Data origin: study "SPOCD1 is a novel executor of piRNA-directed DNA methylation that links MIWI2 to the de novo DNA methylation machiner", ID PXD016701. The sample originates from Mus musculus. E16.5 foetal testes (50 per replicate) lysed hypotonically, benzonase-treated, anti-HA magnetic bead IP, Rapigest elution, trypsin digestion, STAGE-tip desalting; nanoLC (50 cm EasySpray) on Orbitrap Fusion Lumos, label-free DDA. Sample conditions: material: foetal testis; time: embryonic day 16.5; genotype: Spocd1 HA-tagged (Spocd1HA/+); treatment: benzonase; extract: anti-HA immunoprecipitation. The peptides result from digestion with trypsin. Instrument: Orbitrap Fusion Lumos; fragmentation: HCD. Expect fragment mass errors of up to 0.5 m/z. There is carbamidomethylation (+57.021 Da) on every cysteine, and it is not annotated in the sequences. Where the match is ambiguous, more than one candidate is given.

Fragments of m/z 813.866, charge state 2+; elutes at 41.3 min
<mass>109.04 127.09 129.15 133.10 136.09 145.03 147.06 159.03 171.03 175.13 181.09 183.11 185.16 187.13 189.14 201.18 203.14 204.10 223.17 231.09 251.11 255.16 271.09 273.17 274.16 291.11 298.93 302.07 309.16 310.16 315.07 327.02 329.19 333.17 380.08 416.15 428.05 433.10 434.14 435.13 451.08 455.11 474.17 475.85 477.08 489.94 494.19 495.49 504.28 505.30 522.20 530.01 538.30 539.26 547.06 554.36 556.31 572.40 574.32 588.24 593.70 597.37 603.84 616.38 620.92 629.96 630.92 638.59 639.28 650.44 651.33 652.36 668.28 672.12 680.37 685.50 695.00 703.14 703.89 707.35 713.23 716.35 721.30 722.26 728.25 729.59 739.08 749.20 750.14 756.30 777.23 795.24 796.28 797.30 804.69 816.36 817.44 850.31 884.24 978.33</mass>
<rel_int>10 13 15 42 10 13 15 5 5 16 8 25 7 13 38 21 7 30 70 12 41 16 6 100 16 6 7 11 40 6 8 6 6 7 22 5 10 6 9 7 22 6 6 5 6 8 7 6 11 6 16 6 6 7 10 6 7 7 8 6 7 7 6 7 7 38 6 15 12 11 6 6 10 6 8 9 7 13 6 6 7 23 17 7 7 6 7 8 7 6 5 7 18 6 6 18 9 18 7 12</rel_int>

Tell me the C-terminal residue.
Asparagine (N)

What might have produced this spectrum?
* SYEAAKAEQNTTEAN: 99%

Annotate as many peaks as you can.
223.17 a2; 133.10 y1; 251.11 b2; 204.10 y2; 380.08 b3; 451.08 b4; 850.31 b8; 721.30 b7; 522.20 b5; 187.13 y2-NH3; 978.33 b9; 504.28 b5-H2O; 136.09 immonium Y; 434.14 y4; 315.07 y3-H2O; 333.17 y3; 722.26 b7 13C; 494.19 a5; 433.10 b4-H2O; 416.15 y4-H2O; 777.23 y7

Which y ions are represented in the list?
y1, y2, y3, y4 and y7.

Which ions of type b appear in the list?
b2, b3, b4, b5, b7, b8 and b9.

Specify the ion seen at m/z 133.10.
What appears at m/z 133.10 is y1, namely the last residue (N), charge 1+.